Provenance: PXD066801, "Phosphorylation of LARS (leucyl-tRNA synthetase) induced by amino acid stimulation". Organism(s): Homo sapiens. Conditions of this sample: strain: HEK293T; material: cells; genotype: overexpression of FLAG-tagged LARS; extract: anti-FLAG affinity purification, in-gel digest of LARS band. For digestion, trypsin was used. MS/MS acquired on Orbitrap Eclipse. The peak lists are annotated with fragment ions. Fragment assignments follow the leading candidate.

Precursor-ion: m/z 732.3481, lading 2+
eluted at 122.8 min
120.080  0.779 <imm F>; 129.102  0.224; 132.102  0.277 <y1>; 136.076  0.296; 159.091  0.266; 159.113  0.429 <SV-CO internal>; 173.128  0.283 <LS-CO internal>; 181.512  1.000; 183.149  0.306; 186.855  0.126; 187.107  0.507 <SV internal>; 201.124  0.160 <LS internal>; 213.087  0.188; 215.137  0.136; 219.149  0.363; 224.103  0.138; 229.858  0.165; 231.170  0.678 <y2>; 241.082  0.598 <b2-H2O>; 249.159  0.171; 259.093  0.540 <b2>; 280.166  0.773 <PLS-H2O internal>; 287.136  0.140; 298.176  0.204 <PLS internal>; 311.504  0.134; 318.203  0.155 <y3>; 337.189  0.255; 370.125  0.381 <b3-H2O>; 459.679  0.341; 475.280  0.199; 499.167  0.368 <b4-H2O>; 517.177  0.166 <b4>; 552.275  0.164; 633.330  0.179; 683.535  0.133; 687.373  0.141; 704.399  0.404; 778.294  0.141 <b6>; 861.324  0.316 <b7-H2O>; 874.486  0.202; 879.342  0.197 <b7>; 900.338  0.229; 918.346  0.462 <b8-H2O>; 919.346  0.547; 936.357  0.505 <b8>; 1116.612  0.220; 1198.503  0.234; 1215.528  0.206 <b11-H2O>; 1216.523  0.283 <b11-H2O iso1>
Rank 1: EEEEFNTGPLSVL
Estimated probability: 0.99
Bonds covered: 8 of 12
Protein: Small nuclear ribonucleoprotein Sm D2 (SNRPD2, P62316)
Residues: 20-32
Protein's organism: Homo sapiens
Measured neutral mass: 1462.682 Da